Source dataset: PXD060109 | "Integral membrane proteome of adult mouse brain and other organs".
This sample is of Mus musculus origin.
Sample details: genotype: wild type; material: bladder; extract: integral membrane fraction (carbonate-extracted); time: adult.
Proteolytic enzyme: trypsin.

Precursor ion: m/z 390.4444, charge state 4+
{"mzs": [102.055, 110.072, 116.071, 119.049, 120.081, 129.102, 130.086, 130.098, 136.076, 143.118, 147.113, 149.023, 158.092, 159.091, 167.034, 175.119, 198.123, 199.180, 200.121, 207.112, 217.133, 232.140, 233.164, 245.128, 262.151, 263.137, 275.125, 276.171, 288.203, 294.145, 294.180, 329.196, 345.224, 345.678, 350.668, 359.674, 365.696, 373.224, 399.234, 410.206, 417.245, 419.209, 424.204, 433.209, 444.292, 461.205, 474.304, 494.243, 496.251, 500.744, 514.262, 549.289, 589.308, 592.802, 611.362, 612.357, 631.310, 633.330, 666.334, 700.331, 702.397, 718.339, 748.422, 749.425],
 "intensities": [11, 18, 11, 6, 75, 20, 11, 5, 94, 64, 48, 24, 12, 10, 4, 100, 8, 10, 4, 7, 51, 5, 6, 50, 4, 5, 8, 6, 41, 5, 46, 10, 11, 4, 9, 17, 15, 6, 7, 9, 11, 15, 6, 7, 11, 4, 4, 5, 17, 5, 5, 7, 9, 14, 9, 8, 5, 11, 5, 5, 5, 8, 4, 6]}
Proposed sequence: [Carbamidomethyl]-IWHHSFYNELR
ID confidence: 0.45
Next best: IWH[Carbamidomethyl]HSFYNELR [0.15]; IWHH[Carbamidomethyl]SFYNELR [0.10]; anything else [0.30]
Neutral mass: 1557.748 Da
Labelled peaks (best match): {"y1": 175.12, "immonium Y": 136.08, "immonium F": 120.08, "a1": 143.12, "y2": 288.20, "immonium H": 110.07, "b5^2": 359.67, "y1-NH3": 158.09, "y3": 417.25, "immonium E": 102.06, "immonium W": 159.09, "a2": 329.20, "b5-H2O^2": 350.67, "internal-HH": 275.13, "b5": 718.34, "y3-H2O": 399.23, "b6^2": 433.21, "b6-H2O^2": 424.20, "y4-NH3": 514.26, "b5-H2O": 700.33, "b4": 631.31, "y3-H2O^2": 200.12, "internal-WHH": 461.21}